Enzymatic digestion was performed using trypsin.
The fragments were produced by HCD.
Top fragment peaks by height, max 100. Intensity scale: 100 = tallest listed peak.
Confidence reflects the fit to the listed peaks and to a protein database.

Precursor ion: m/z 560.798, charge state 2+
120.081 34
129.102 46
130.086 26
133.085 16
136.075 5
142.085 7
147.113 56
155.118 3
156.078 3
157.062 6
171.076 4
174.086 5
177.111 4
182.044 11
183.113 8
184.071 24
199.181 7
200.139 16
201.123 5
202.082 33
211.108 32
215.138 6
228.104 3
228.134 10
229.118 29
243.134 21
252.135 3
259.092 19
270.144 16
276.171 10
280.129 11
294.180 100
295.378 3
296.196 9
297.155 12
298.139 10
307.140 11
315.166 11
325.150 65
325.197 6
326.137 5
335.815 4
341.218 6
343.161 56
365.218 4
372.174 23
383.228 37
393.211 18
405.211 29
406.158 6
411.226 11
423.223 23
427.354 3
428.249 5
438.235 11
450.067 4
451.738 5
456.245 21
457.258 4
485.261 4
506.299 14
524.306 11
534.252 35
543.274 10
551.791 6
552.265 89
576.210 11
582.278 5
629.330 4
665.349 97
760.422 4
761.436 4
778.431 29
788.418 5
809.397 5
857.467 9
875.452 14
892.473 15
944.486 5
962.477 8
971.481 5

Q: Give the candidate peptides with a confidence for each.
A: (fo)-ISNLIEEFK
Est. probability: 90%

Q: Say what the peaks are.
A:
120.081 → F immonium
129.102 → y1-18
130.086 → y1-17
142.085 → b1
147.113 → y1
174.086 → int(SN-28)
184.071 → int(SN-18)
200.139 → int(NL-28)
201.123 → a2
202.082 → int(SN)
211.108 → b2-18
215.138 → int(IE-28)
228.134 → int(NL)
229.118 → b2
243.134 → int(IE)
259.092 → int(EE)
276.171 → y2-18
294.180 → y2
315.166 → a3
325.150 → b3-18
326.137 → b3-17
341.218 → int(NLI)
343.161 → b3
372.174 → int(IEE)
405.211 → y3-18
406.158 → int(EEF)
423.223 → y3
428.249 → a4
438.235 → b4-18
456.245 → b4
485.261 → int(LIEE)
534.252 → y4-18
551.791 → precursor-18(2+)
552.265 → y4
665.349 → y5
760.422 → y6-18
778.431 → y6
809.397 → b7-18
875.452 → y7-17
892.473 → y7
962.477 → y8-17

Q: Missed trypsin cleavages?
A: None present.

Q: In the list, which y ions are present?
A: y1, y2, y3, y4, y5, y6 and y7.

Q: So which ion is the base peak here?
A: The peak at m/z 294.180 is assigned to y2, which represents the last 2 residues (FK), charge 1+.